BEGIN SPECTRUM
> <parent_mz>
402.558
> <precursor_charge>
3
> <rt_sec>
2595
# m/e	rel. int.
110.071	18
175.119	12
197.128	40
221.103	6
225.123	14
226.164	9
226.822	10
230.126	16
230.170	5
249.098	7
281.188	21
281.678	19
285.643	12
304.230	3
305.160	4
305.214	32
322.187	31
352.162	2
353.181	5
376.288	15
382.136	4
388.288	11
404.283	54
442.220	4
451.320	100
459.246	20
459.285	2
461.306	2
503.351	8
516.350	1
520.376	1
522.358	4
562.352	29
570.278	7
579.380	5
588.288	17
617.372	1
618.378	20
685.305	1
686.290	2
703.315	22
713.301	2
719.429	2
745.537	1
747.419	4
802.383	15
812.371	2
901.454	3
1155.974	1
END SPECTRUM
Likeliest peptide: (tmtpro)-VVDEHFR
ID confidence: high
Modified residues: a TMTpro tag on the N-terminus
Molecular formula: C48[13C]7H85N13[15N]2O15
Calculated monoisotopic mass: 1204.6525 Da
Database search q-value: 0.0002
Protein: Phosphatidylglycerol--prolipoprotein diacylglyceryl transferase (lgt, P60967)
Measured neutral mass: 1204.652 Da
Labelled peaks: 404.28 b1 | 305.21 whole tag | 322.19 y2 | 703.32 y5 | 459.25 y3 | 618.38 b3 | 110.07 immonium H | 588.29 y4 | 230.13 y3^2 | 802.38 y6 | 376.29 a1 | 175.12 y1 | 285.64 y4-H2O^2 | 503.35 b2 | 570.28 y4-H2O | 442.22 y3-NH3 | 305.16 y2-NH3 | 747.42 b4 | 382.14 int. DEH | 686.29 y5-NH3 | 352.16 y5^2 | 719.43 a4 | 685.31 y5-H2O

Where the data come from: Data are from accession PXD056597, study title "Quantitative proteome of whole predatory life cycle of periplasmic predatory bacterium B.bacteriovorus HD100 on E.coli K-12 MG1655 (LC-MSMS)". Biological source: Bdellovibrio bacteriovorus HD100. Recorded for this sample: strain: HD100 and K-12 MG1655; material: cell pellet; genotype: wild type; medium: Ca/HEPES buffer. Protein cleavage by trypsin. Note that the instrument was Orbitrap Fusion Lumos.